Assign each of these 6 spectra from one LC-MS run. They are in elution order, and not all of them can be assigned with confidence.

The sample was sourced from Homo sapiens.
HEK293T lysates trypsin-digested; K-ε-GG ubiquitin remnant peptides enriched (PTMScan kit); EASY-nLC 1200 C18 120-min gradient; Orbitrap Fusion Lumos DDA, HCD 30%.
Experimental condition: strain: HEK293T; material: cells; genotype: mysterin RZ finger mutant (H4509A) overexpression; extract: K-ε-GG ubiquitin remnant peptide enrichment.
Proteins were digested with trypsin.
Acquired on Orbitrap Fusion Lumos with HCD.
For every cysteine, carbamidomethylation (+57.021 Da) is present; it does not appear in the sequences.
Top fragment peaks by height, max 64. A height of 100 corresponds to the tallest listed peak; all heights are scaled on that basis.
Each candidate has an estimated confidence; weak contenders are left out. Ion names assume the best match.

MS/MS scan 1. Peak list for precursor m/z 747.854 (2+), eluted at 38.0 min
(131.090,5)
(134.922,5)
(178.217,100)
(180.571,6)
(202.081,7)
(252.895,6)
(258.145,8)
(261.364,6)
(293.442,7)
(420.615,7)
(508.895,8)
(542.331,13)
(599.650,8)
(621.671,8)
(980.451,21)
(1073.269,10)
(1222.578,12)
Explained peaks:
mz,ion
542.331,y5
980.451,y8 +DCY
1222.578,y9 +K[+114.0429]
202.081,b2 +NS
258.145,y2-NH3
Top hit: NSAK[+114.0429]DCYPAVQK
Estimated probability: 0.90
Chemical formula: C62H99N19O22S; From protein: Importin subunit beta-1 (KPNB1, Q14974); Residues: 538-549; Taxon: Homo sapiens; Observed mass: 1493.693 Da; Order not fixed by the main ion series: N1-S2, D5-Y7, P8-K12

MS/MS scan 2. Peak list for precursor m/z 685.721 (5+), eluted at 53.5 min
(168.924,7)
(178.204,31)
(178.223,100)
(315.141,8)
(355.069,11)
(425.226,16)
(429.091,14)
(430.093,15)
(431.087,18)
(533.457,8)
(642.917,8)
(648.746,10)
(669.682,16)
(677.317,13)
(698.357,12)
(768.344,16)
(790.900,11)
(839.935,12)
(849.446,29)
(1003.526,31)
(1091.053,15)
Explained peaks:
mz,ion
839.935,y13++
1003.526,y16++ +PMV
698.357,y17+++ +S
768.344,b7
Top hit: AMHQAQTMEGCSSPMVVK[+114.0429]FADTQKDKEQK
Estimated probability: 0.25
Close rivals: AMHQAQTMEGCSSPMVVKFADTQK[+114.0429]DKEQK, probability 0.15; AMHQAQTMEGCSSPMVVKFADTQKDK[+114.0429]EQK, probability 0.15
Observed mass: 3423.569 Da

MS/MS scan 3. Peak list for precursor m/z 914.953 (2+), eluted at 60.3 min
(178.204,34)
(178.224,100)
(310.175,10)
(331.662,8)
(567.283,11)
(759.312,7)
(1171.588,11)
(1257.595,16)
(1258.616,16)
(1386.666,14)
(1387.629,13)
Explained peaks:
mz,ion
310.175,y2 +YK
567.283,y4 +EQ
1257.595,y10
1386.666,y11 +E
Top hit: ISK[+114.0429]ESEDFIVEQYK
Estimated probability: 0.90
Chemical formula: C81H125N19O29; From protein: DNA replication licensing factor MCM6 (MCM6, Q14566); Residues: 586-599; Taxon: Homo sapiens; Observed mass: 1827.891 Da; Order not fixed by the main ion series: I1-K3, S5-V10, E11-Q12, Y13-K14

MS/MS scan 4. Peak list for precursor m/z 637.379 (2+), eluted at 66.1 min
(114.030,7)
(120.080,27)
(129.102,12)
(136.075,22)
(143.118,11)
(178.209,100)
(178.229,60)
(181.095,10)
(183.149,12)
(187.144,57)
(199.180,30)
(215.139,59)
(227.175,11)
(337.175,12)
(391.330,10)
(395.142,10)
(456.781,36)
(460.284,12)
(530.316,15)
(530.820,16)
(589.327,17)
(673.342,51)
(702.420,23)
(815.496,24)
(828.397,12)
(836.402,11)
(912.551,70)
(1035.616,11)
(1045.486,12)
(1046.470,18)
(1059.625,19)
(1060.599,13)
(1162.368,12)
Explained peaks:
mz,ion
460.284,y3 +AK[+114.0429]K
589.327,y4 +E
702.420,y5 +I
815.496,y6 +L
912.551,y7 +P
456.781,y7++
1059.625,y8 +F
530.316,y8++
215.139,b2 +TL
129.102,y1-H2O
187.144,a2
199.180,LI-CO internal
227.175,LI internal
120.080,imm F
530.820,y8++ 13C
Top hit: TLFPLIEAK[+114.0429]K
Estimated probability: 0.95
Chemical formula: C60H100N14O16; From protein: X-ray repair cross-complementing protein 5 (XRCC5, P13010); Residues: 535-544; Taxon: Homo sapiens; Observed mass: 1272.743 Da; Order not fixed by the main ion series: T1-L2, A8-K10

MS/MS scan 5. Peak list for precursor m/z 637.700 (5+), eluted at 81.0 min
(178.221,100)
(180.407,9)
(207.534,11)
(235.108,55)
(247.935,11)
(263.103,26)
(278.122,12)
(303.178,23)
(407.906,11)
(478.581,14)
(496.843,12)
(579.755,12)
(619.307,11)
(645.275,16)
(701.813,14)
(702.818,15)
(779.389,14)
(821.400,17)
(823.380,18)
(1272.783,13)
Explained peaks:
mz,ion
303.178,y2 +QR
579.755,y9++
645.275,y10++ +M
701.813,y11++ +I
263.103,b2 +DF
235.108,a2
Top hit: DFVNK[+114.0429]YTDLDSELKIMCTVDHQDQR
Estimated probability: 0.30
Close rivals: DFVNKYTDLDSELK[+114.0429]IMCTVDHQDQR, probability 0.30
Observed mass: 3183.464 Da

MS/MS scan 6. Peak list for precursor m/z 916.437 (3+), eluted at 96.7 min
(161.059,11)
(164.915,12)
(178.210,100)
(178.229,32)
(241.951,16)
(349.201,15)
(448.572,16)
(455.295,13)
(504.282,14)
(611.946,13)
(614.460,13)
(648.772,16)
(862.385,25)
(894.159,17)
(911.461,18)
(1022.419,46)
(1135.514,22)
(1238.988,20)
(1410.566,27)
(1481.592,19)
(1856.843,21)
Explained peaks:
mz,ion
504.282,y4
862.385,y7 +NED
1022.419,y8 +C
1135.514,y9 +L
1410.566,y11 +DC
1481.592,y12 +A
455.295,K[+114.0429]LV internal
Top hit: GDILGEK[+114.0429]LVNLADCLCNEDLESR
Estimated probability: 0.90
Chemical formula: C112H187N33O43S2; From protein: E3 ubiquitin-protein ligase listerin (LTN1, O94822); Residues: 738-760; Taxon: Homo sapiens; Observed mass: 2746.289 Da; Order not fixed by the main ion series: G1-L11, D13-C14, N17-D19, L20-R23